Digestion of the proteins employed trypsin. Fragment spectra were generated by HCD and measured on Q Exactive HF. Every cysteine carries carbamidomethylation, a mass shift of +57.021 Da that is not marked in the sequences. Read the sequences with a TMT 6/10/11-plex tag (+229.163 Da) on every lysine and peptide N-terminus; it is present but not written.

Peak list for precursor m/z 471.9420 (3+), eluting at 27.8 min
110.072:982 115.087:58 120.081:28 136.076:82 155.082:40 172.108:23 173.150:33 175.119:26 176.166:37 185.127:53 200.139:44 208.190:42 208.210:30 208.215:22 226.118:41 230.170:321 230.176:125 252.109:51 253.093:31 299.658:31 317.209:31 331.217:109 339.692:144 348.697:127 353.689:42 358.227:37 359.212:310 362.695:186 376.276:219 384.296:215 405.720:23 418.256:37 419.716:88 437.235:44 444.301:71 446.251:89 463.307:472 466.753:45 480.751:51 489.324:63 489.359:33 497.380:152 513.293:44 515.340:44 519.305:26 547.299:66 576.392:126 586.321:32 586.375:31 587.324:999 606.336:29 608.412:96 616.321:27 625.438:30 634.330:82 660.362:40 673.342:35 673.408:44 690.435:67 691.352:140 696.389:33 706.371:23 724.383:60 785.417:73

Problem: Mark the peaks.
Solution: y1 +K 376.276 | y2 +S 463.307 | y3 +I 576.392 | y4 +N 690.435 | b1 +E 359.212 | b3 +LD 587.324 | b4 +H 724.383 | b4++ 362.695 | b5++ +N 419.716 | y4-NH3 673.408 | y7-H2O++ 519.305 | b4-H2O 706.371 | b4-H2O++ 353.689 | a1 331.217 | a2 444.301 | a4 696.389 | internal HN 252.109 | internal DH 253.093 | Imm-H 110.072 | intact tag 230.170

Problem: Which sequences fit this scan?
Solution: ELDHNISK
Certainty: secure, 99%
Next best: none close

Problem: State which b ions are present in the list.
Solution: b1, b3, b4 and b5.